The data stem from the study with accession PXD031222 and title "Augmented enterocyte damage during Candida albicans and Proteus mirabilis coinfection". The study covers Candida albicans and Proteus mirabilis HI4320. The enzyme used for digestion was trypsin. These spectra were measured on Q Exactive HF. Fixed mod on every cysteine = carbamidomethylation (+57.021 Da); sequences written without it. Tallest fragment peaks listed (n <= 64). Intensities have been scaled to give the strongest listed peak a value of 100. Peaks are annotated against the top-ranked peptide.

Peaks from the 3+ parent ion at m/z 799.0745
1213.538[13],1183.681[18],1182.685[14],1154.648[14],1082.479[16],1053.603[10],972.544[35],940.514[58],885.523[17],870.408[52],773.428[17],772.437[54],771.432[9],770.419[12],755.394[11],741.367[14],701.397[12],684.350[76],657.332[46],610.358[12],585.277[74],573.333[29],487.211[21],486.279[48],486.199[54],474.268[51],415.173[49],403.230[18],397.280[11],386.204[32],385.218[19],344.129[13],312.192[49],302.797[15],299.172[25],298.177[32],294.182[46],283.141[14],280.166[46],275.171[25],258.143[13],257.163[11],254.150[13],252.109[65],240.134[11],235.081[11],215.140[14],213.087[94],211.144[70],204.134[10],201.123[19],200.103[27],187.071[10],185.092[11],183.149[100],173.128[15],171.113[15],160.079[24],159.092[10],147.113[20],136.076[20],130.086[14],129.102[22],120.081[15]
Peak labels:
147.11  y1
275.17  y2
403.23  y3
474.27  y4
573.33  y5
701.40  y6
772.44  y7
885.52  y8
972.54  y9
1182.69  y11
252.11  b2
415.17  b3
585.28  b5
684.35  b6
741.37  b7
870.41  b8
1082.48  b10
1213.54  b11
129.10  y1-18
130.09  y1-17
257.16  y2-18
258.14  y2-17
385.22  y3-18
386.20  y3-17
755.39  y7-17
235.08  b2-17
171.11  internal AV
173.13  internal LS-28
183.15  internal PL-28
185.09  internal PD-28
187.07  internal GE
200.10  internal AQ
201.12  internal LS
211.14  internal PL
213.09  internal PD
280.17  internal PLS-18
298.18  internal PLS
299.17  internal AQV
344.13  internal PDM
610.36  internal PLSIAQ
136.08  immonium Y
1183.68  y11 isotope
Best candidate: NHYAVVGEPDMPLSIAQVAQQK (0.99)
Molecular formula: C105H167N29O33S | Mass error: +0.6 ppm | Intensity explained: 71% | Backbone bonds with an ion: 17 of 21 | Source protein: Dihydrofolate synthase/folylpolyglutamate synthase (folC, B4EZF4) | Observed mass: 2394.202 Da | Residues the ladder does not order: N1-H2, A4-V5, P9-D10, P12-L13